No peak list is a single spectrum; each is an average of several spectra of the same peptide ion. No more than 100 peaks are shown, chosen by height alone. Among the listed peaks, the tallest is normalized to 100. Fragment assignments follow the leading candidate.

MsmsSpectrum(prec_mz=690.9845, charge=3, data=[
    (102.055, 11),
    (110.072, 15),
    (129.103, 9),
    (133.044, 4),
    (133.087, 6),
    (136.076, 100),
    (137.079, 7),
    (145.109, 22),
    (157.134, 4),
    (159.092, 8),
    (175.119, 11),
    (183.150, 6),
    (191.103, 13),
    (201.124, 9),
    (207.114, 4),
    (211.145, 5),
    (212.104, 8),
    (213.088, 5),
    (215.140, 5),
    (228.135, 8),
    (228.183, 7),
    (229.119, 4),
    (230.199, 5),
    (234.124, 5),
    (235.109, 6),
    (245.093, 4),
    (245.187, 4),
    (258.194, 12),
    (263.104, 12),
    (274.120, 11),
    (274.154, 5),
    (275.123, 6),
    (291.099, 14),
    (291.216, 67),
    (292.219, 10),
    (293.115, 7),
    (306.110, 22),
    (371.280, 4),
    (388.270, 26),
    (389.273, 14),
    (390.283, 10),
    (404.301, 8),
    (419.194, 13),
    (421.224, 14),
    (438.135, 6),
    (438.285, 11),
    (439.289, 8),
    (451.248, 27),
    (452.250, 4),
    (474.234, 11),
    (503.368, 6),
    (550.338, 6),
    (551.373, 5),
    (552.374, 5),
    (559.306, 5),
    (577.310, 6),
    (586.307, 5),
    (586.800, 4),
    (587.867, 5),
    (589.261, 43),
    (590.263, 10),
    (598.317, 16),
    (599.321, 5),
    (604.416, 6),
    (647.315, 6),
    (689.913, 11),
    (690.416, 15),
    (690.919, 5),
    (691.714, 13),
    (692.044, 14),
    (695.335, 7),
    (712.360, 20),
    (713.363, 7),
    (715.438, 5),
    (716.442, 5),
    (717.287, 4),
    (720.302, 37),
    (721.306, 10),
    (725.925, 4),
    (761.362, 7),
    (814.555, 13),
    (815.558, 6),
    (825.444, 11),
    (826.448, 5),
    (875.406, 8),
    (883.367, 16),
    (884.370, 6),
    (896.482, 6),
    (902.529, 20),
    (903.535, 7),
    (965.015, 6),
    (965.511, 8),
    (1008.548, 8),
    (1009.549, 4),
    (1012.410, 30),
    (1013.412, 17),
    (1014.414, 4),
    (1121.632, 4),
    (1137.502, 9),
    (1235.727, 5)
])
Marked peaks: 291.216 [y1 +K(+144.10)]; 451.248 [y2 +C(+57.02)]; 598.317 [y3 +F]; 712.360 [y4 +N]; 825.444 [y5 +L]; 896.482 [y6 +A]; 474.234 [b3 +(+144.10)-DVD]; 589.261 [b4 +D]; 720.302 [b5 +M]; 883.367 [b6 +Y]; 1012.410 [b7 +E]; 695.335 [y4-NH3]; 102.055 [imm(E)]; 133.044 [imm(C(cam))]; 136.076 [imm(Y)]; 145.109 [tag ion]; 137.079 [imm(Y) iso1]; 292.219 [y1 iso1]; 452.250 [y2 iso1]; 590.263 [b4 iso1]; 599.321 [y3 iso1]; 713.363 [y4 iso1]; 721.306 [b5 iso1]; 826.448 [y5 iso1]; 884.370 [b6 iso1]; 1013.412 [b7 iso1]; 1014.414 [b7 iso2]
Assignment: (+144.10)-DVDDMYEYALNFC(+57.02)K(+144.10)
ID confidence: firm, 99%
Modifications: an iTRAQ 4-plex tag on the N-terminus, carbamidomethylation on C13 and an iTRAQ 4-plex tag on K14
Calculated monoisotopic mass: 2069.9318 Da
Matched intensity: 46%

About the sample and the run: The sample originates from Plasmodium falciparum. How were the ions fragmented? By HCD.